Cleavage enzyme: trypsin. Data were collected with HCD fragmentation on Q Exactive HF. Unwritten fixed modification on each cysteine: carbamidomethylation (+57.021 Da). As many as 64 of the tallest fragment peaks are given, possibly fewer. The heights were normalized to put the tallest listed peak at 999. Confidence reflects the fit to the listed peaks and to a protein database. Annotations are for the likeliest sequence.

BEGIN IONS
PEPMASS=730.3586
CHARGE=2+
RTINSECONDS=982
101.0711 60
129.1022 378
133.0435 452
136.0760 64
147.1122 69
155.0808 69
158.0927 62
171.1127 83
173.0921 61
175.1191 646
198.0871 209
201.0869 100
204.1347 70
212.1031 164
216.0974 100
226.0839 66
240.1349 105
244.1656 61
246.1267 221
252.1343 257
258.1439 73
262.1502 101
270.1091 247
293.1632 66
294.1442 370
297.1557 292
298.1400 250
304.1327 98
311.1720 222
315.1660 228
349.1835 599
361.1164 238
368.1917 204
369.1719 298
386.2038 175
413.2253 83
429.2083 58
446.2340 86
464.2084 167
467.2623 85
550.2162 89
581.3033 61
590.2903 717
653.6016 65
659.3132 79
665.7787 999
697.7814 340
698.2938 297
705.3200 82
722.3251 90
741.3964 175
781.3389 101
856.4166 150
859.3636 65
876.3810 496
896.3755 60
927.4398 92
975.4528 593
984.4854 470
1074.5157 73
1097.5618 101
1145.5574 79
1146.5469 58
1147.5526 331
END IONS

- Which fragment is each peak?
  a(1) 101.07, y(1)-NH3 158.09, internal-VA 171.11, y(1) 175.12, b(2)-H2O 198.09, b(2) 216.10, internal-SVA-H2O 240.13, internal-SVA 258.14, y(2) 262.15, b(3)-H2O 297.16, b(3)-NH3 298.14, b(3) 315.17, y(3) 349.18, b(4)-H2O 368.19, b(4)-NH3 369.17, b(4) 386.20, y(4)-NH3 429.21, y(4) 446.23, b(5)-H2O 467.26, y(6) 590.29, y(9)-NH3 859.36, y(9) 876.38, y(10) 975.45, y(11) 1074.52, y(12) 1145.56

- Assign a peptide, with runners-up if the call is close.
  QSVAVVGDNGSPSSR
Probability: 95%

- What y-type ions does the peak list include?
  y1, y2, y3, y4, y6, y9, y10, y11 and y12.

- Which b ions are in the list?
  b2, b3 and b4.

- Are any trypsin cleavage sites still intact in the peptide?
  Zero.